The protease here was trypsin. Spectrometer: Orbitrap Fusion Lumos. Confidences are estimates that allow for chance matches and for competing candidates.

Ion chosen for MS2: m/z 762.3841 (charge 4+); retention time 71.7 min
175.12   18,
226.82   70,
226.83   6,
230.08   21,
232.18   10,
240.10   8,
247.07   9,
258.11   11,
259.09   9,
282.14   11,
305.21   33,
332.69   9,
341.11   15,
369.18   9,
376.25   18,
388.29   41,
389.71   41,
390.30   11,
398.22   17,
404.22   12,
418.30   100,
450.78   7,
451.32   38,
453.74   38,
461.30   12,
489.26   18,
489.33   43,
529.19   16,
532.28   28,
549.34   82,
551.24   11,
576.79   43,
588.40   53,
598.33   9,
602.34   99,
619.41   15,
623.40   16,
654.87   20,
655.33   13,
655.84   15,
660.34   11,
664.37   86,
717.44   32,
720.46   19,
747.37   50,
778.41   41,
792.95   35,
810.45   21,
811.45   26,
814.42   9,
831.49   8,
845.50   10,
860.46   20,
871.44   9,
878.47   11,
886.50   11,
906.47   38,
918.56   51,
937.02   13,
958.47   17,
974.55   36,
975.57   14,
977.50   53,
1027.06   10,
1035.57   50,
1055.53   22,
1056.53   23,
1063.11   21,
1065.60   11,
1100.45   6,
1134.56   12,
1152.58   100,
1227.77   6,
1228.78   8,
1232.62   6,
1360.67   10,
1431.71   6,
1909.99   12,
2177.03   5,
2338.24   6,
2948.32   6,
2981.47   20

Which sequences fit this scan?
(+304.21)-ALVEQEPSDNDLAEEELLSQGATQR, 0.99

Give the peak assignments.
175.12: y1, 305.21: tag ion, 376.25: b1, 404.22: y3, 489.33: b2, 532.28: y5, 588.40: b3, 660.34: y6, 717.44: b4, 747.37: y7, 845.50: b5, 860.46: y8, 974.55: b6, 1360.67: y12, 1431.71: y13